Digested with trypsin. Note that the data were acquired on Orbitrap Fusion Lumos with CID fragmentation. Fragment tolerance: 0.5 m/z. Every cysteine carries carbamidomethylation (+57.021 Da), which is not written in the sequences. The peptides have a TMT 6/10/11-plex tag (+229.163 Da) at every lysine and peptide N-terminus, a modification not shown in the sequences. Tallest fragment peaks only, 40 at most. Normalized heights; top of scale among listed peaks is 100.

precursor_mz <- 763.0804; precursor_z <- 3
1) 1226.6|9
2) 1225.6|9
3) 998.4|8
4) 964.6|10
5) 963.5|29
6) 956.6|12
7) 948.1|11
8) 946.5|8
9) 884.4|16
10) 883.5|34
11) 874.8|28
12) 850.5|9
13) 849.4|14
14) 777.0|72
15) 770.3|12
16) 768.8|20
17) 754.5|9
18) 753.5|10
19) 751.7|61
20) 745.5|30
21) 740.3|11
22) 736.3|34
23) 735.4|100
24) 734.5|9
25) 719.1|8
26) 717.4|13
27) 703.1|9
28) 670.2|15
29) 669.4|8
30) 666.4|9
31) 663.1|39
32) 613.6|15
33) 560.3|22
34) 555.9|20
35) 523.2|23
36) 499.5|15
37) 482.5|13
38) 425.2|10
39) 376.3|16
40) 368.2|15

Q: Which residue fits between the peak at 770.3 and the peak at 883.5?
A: A gap of 113.2 fits leucine or isoleucine (L/I), residue mass 113.1.

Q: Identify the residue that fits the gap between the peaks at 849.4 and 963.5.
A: Subtraction gives 114.1, which matches the residue mass of asparagine (N) (114.0).

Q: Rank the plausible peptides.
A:
#1 NSEPLINLDVNNPDFK, probability 0.99

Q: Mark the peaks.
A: 368.2 -> y(4)^2, 376.3 -> y(1), 425.2 -> y(5)^2, 482.5 -> y(6)^2, 523.2 -> y(2), 555.9 -> b(8)^2, 560.3 -> b(3), 613.6 -> b(9)^2, 663.1 -> b(10)^2, 703.1 -> y(10)^2, 717.4 -> y(4)-H2O, 735.4 -> y(4), 736.3 -> y(4) 13C, 770.3 -> b(5), 777.0 -> b(12)^2, 849.4 -> y(5), 850.5 -> y(5) 13C, 883.5 -> b(6), 884.4 -> b(6) 13C, 946.5 -> y(6)-NH3, 956.6 -> b(15)^2, 963.5 -> y(6), 964.6 -> y(6) 13C, 1225.6 -> b(9), 1226.6 -> b(9) 13C